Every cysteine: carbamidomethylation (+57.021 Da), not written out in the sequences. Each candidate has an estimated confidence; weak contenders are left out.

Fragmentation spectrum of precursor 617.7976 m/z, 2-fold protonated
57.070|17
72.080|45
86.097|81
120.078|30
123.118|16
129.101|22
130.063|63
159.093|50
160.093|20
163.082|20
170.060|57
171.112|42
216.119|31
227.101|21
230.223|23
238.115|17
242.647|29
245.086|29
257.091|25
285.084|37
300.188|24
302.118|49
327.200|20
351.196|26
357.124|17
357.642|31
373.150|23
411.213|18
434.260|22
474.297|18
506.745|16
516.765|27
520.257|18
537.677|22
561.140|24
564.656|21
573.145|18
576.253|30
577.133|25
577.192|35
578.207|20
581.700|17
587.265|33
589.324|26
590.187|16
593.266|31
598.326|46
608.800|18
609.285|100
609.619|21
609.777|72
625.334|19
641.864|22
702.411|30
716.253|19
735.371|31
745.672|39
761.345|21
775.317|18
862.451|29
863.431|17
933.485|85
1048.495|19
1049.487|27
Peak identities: 474.297 [y4]; 589.324 [y5]; 702.411 [y6]; 862.451 [y7]; 933.485 [y8]; 1048.495 [y9]; 302.118 [b2]; 373.150 [b3]; 608.800 [precursor-H2O(2+)]; 609.285 [precursor-NH3(2+)]; 72.080 [imm. V]; 86.097 [imm. L/I]; 159.093 [imm. W]
Best candidate: WDACLDLSVR (prob. 99%)
PTMs: only the fixed ones
Monoisotopic mass: 1233.5812 Da
Mass error: -0.5 ppm
Backbone bonds with an ion: 6 of 9
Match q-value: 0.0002
Protein match: MICOS complex subunit Mic10 (L484_008307, W9R0A6)
Residues: 19-28
Order not shown by the fragments: L7-R10

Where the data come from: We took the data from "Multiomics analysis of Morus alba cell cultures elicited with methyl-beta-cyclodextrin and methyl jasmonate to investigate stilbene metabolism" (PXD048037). Material from Morus alba was analysed. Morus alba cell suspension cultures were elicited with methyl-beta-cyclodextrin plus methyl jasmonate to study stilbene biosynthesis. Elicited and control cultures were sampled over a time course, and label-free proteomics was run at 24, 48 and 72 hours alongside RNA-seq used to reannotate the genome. Digestion of the proteins employed trypsin. Which instrument and fragmentation? 6550 iFunnel Q-TOF LC/MS and CID.